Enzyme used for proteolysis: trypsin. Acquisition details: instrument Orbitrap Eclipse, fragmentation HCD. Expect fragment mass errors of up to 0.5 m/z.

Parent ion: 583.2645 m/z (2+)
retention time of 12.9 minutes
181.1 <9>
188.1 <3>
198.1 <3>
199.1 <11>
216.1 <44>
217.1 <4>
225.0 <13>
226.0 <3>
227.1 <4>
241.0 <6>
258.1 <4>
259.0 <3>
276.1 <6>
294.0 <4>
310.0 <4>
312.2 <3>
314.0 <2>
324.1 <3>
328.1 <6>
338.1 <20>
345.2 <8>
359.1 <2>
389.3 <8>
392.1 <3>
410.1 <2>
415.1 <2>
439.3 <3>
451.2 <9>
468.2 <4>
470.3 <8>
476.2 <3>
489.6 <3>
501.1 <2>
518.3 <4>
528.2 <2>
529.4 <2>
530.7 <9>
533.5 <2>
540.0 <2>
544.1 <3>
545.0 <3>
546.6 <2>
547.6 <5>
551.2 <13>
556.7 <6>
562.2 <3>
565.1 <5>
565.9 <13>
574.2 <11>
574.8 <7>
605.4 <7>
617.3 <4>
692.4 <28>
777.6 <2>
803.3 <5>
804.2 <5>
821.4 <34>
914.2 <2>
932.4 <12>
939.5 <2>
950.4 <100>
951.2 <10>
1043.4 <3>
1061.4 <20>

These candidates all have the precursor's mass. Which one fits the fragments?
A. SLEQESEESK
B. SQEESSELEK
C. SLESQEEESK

Pick B, SQEESSELEK. In terms of matched b and y ions, the counts are 3 for A, 11 for B and 4 for C.

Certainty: confident, 99%
Fragment assignments: y8 950.4, b2 216.1, y7 821.4, y6 692.4, y9-NH3 1061.4, y8-H2O 932.4, b2-NH3 199.1, precursor-H2O^2+ 574.2, y8 isotope 951.2, y9-H2O^2+ 530.7, y3 389.3, b3 345.2, y5 605.4, y2 276.1, b3-NH3 328.1, y4 518.3, y2-H2O 258.1, a2 188.1, b2-H2O 198.1